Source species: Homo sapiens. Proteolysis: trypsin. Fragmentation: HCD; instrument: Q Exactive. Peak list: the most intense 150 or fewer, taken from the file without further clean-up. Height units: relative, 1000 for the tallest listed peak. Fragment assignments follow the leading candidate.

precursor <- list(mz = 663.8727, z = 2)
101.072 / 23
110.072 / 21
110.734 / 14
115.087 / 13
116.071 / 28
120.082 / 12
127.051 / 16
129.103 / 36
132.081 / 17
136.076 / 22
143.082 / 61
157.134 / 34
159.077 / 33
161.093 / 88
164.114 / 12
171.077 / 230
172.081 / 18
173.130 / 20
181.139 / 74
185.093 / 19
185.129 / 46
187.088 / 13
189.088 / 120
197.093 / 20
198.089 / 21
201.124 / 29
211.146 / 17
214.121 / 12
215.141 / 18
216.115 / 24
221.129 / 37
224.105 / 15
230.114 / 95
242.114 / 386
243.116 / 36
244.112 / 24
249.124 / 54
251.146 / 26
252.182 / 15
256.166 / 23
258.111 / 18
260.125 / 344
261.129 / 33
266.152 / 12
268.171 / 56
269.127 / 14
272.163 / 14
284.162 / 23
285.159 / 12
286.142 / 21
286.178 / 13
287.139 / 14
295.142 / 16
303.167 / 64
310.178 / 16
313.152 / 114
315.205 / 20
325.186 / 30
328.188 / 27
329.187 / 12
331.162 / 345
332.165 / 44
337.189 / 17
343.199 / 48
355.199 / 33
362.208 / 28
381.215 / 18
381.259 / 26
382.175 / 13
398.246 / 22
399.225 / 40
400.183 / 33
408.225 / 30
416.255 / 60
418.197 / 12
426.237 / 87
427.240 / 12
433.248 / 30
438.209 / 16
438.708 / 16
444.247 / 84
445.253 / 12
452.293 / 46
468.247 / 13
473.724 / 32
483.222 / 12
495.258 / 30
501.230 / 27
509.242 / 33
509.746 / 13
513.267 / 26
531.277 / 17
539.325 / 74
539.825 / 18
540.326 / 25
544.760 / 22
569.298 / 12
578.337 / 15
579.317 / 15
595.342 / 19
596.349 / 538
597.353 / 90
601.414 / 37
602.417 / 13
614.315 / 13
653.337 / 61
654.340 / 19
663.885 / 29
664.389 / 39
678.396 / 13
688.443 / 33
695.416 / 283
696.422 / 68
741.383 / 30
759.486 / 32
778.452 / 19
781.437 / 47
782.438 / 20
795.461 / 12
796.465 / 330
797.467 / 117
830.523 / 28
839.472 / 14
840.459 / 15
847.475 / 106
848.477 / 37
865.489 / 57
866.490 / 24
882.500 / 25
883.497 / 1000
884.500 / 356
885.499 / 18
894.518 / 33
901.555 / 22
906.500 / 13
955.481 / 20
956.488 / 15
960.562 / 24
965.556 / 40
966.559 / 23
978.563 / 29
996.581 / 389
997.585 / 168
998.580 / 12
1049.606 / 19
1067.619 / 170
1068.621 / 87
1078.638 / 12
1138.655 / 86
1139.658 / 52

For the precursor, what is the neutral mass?
Evaluating 2 × (m/z − 1.00728) gives 1325.731 Da.

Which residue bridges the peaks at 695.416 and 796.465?
The observed gap, 101.049, agrees with the residue mass of threonine (T), 101.048.

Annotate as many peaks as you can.
m/z 181.139: y(1)
m/z 268.171: y(2)
m/z 381.259: y(3)
m/z 452.293: y(4)
m/z 539.325: y(5)
m/z 596.349: y(6)
m/z 695.416: y(7)
m/z 796.465: y(8)
m/z 883.497: y(9)
m/z 996.581: y(10)
m/z 1067.619: y(11)
m/z 1138.655: y(12)
m/z 189.088: b(2)
m/z 260.125: b(3)
m/z 331.162: b(4)
m/z 444.247: b(5)
m/z 531.277: b(6)
m/z 164.114: y(1)-17
m/z 251.146: y(2)-17
m/z 578.337: y(6)-18
m/z 579.317: y(6)-17
m/z 678.396: y(7)-17
m/z 778.452: y(8)-18
m/z 865.489: y(9)-18
m/z 433.248: y(9)-18^2
m/z 978.563: y(10)-18
m/z 1049.606: y(11)-18
m/z 171.077: b(2)-18
m/z 242.114: b(3)-18
m/z 313.152: b(4)-18
m/z 426.237: b(5)-18
m/z 513.267: b(6)-18
m/z 614.315: b(7)-18
m/z 161.093: a(2)
m/z 303.167: a(4)
m/z 115.087: int(AA-28)
m/z 143.082: int(AA)
m/z 157.134: int(AL-28)
m/z 159.077: int(SA)
m/z 173.130: int(LS-28)
m/z 185.129: int(AL)
m/z 201.124: int(LS)
m/z 230.114: int(SAA)
m/z 256.166: int(AAL)
m/z 272.163: int(ALS)
m/z 343.199: int(SAAL)
m/z 172.081: b(2)-18 M+1
m/z 243.116: b(3)-18 M+1
m/z 261.129: b(3) M+1
m/z 332.165: b(4) M+1
m/z 427.240: b(5)-18 M+1
m/z 445.253: b(5) M+1
m/z 540.326: y(5) M+1
m/z 597.353: y(6) M+1
m/z 696.422: y(7) M+1
m/z 797.467: y(8) M+1
m/z 866.490: y(9)-18 M+1
m/z 884.500: y(9) M+1
m/z 885.499: y(9) M+2
m/z 997.585: y(10) M+1
m/z 998.580: y(10) M+2
m/z 1068.621: y(11) M+1
m/z 1139.658: y(12) M+1

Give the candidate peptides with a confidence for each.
{"TSAALSTVGSAISR(+6.02)": "confident"}

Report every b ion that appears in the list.
b2, b3, b4, b5 and b6.

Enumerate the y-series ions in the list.
y1, y2, y3, y4, y5, y6, y7, y8, y9, y10, y11 and y12.